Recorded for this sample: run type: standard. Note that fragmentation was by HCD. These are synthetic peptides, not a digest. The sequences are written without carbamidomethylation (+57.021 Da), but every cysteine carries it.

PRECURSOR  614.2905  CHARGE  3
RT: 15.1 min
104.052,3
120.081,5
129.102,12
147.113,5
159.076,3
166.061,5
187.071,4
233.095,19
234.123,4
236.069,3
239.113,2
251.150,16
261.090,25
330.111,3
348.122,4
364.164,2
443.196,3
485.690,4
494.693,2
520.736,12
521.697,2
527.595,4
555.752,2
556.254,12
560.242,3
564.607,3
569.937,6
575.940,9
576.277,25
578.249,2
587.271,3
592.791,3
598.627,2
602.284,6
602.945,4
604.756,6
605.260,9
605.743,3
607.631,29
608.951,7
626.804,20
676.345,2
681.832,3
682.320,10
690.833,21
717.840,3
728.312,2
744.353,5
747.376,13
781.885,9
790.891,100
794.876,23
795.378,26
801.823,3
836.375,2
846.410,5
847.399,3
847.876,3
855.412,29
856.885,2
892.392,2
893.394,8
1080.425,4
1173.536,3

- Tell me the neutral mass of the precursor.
  Multiplying (m/z − 1.00728) by 3 gives a neutral mass of 1839.850 Da.

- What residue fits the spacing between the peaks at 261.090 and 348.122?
  With a residue mass of 87.032, serine (S) matches the gap of 87.032.

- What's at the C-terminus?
  Lysine [K].

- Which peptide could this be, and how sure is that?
  MESLQTPQHRENQDK
Est. probability: 99%

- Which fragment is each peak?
  104.052	immonium M
129.102	y1-H2O
147.113	y1
233.095	a2
261.090	b2
330.111	b3-H2O
348.122	b3
443.196	b4-H2O
527.595	y13+++
576.277	y9++
626.804	y10++
681.832	y11-H2O++
682.320	y11-NH3++
690.833	y11++
747.376	y12++
781.885	y13-H2O++
790.891	y13++
846.410	y14-H2O++
847.876	b14++
855.412	y14++